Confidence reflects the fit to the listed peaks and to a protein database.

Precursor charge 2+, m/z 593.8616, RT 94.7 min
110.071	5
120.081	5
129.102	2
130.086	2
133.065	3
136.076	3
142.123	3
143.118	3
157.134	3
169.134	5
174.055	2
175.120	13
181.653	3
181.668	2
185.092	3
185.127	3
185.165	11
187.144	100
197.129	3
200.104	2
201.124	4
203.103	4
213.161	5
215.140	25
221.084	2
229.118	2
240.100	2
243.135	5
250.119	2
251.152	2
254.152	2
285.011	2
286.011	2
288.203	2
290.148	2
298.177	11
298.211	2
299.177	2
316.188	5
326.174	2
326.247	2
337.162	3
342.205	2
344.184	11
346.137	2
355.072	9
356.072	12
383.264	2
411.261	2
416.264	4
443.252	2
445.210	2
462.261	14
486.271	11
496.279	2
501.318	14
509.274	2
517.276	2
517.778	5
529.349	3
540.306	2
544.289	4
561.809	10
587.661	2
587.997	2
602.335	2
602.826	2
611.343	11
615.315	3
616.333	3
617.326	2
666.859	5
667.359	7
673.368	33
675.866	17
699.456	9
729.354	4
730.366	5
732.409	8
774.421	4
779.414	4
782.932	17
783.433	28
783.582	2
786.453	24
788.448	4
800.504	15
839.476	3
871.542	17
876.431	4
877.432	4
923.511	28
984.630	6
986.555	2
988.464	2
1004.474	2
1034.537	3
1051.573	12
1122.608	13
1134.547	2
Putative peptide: TTIATGLIGALR
Probability correct: 90%
Theoretical neutral mass: 1185.7081 Da | Share of listed intensity explained: 13% | Bonds covered: 8 of 11 | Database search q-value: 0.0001 | Species: Mycobacterium tuberculosis | Precursor neutral mass: 1185.709 Da | Residues whose order the peaks leave open: G6-L7, G9-A10
Fragment matches: [(175.120, "y1"), (185.092, "b2-H2O"), (203.103, "b2"), (288.203, "y2"), (298.177, "b3-H2O"), (316.188, "b3"), (416.264, "y4"), (529.349, "y5"), (699.456, "y7"), (800.504, "y8"), (871.542, "y9"), (984.630, "y10")]
Another precursor seems to contribute: TLTLEVAQHLGDNLVR (3+), giving b2 215.140, y4 501.318, y6 673.368, y7 786.453, y8 923.511, y9 1051.573, y10 1122.608

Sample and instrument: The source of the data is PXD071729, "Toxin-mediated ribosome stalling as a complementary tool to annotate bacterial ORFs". The sample analysed here came from Mycobacterium tuberculosis H37Rv. For digestion, trypsin was used. What were the spectra measured on? Orbitrap Eclipse.